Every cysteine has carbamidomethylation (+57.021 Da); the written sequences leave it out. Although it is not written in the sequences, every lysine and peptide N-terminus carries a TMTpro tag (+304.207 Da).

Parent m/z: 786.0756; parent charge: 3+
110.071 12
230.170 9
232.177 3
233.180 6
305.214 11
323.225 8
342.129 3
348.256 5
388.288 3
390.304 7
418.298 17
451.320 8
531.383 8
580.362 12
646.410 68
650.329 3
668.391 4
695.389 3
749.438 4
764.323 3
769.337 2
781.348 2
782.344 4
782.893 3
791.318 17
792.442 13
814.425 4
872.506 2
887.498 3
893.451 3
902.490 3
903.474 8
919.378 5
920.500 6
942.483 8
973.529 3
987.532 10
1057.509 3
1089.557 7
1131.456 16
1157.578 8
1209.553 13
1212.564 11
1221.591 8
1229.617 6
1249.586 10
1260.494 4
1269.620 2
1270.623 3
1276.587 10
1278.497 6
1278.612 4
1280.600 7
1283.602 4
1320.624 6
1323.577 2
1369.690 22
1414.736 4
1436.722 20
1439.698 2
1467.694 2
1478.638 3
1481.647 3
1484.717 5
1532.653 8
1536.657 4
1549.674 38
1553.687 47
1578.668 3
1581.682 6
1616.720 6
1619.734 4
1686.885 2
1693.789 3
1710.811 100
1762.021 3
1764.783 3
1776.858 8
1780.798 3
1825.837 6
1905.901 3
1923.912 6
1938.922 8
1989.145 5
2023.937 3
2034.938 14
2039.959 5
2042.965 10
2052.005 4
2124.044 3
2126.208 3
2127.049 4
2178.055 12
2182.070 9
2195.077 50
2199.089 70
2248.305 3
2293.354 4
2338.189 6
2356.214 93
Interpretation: LLDPEDVNVDQPDEK plus a sodium ion in place of a proton (+21.982 Da), site not determined (prob. 0.90)
From protein: Spectrin beta chain, non-erythrocytic 2 (Sptbn2, Q9QWN8) | Neutral mass: 2355.205 Da
Fragment matches: 305.214 cleaved tag | 342.129 internal DPE | 390.304 a_1 | 418.298 b_1 | 451.320 y_1 | 531.383 b_2 | 580.362 y_2 | 646.410 b_3 | 695.389 y_3 | 792.442 y_4 | 872.506 b_5 | 902.490 y_5-H2O | 903.474 y_5-NH3 | 920.500 y_5 | 987.532 b_6 | 1057.509 y_6 | 1270.623 y_8 | 1369.690 y_9 | 1436.722 b_10 | 1467.694 y_10-NH3 | 1484.717 y_10 | 1693.789 y_12-NH3 | 1710.811 y_12 | 1776.858 b_13 | 1825.837 y_13 | 1905.901 b_14 | 1938.922 y_14 | 2356.214 prec

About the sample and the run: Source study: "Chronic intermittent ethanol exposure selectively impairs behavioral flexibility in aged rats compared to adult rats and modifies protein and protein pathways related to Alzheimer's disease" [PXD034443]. Taxon: Rattus norvegicus. Sample conditions: material: hippocampus; time: aged (70 weeks old at start); tmt mix: ethanol gavage and water gavage rats; fraction: 14. Digestion: trypsin. The instrument was Q Exactive HF.